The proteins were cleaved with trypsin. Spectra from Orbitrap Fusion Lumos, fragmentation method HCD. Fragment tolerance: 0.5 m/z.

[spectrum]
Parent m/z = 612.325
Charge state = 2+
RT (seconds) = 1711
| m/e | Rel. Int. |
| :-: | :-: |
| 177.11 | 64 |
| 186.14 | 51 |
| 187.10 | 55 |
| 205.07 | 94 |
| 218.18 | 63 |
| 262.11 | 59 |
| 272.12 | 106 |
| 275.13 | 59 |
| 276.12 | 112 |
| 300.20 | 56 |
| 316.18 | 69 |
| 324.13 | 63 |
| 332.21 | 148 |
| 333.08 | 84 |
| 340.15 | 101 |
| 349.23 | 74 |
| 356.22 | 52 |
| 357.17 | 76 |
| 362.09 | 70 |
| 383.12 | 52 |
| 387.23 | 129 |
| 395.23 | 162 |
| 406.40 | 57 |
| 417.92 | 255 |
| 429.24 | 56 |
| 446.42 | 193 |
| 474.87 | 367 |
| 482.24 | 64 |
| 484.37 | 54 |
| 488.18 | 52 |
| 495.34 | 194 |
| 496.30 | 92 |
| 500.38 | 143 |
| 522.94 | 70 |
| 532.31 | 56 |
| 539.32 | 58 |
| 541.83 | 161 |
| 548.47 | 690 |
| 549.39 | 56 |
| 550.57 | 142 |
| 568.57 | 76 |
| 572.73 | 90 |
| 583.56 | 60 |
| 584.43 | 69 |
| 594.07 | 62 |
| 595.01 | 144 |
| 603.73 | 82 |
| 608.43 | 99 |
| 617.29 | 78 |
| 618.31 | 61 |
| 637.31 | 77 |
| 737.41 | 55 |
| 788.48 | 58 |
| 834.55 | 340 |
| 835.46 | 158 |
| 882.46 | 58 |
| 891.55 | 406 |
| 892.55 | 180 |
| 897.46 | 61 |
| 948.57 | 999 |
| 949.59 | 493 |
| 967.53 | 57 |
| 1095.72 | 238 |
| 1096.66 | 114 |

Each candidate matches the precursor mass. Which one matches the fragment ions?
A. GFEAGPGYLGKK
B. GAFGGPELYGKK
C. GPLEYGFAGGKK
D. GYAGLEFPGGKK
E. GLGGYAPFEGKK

Answer: B
b and y ions with a match: 9 for A, 17 for B, 9 for C, 8 for D and 7 for E.

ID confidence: very strong, 99%
Annotated peaks: 275.13 y2, 276.12 b3, 316.18 b4-NH3, 332.21 y3, 417.92 y7(2+), 446.42 y8(2+), 474.87 y9(2+), 495.34 y4, 548.47 y10(2+), 608.43 y5, 737.41 y6, 834.55 y7, 835.46 y7 M+1, 891.55 y8, 948.57 y9, 1095.72 y10, 1096.66 y10 M+1